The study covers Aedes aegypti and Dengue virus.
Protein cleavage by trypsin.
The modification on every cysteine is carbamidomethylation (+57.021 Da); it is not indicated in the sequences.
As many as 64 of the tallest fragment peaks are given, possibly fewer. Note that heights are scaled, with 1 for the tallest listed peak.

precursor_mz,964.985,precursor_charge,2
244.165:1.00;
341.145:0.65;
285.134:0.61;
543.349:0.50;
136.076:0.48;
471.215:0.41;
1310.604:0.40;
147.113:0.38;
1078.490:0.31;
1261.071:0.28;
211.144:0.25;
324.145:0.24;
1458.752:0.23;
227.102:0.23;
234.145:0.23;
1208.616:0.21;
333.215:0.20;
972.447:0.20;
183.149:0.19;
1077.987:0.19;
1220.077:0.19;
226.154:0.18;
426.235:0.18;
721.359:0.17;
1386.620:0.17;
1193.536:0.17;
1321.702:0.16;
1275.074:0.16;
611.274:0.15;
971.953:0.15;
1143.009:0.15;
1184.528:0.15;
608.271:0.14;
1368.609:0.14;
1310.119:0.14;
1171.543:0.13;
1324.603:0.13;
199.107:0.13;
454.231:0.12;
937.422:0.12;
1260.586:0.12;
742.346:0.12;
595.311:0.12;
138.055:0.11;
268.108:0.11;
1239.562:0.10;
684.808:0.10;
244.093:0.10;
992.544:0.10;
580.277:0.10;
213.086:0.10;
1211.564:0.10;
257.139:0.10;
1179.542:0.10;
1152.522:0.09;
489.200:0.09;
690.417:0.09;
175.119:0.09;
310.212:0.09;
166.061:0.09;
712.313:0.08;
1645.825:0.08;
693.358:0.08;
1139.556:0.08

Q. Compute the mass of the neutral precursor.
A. 1927.955 Da, from (m/z − 1.00728) × 2.

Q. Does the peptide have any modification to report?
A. None to report.

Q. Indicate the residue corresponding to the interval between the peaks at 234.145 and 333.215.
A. Observed 99.070, residue mass 99.068, matched to valine (V).

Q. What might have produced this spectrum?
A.
#1 FHWHITDSQSFPLVSK | 0.99

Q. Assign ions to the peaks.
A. 147.113 y1+, 234.145 y2+, 257.139 a2+, 285.134 b2+, 310.212 internal-PLV, 333.215 y3+, 471.215 b3+, 543.349 y5+, 580.277 a4+, 608.271 b4+, 611.274 b10-H2O++, 684.808 b11-H2O++, 690.417 y6+, 693.358 a5+, 721.359 b5+, 742.346 b12++, 937.422 b7+, 992.544 y9+, 1152.522 b9+, 1208.616 y11+, 1211.564 a10+, 1239.562 b10+, 1321.702 y12+, 1368.609 b11-H2O+, 1386.620 b11+, 1458.752 y13+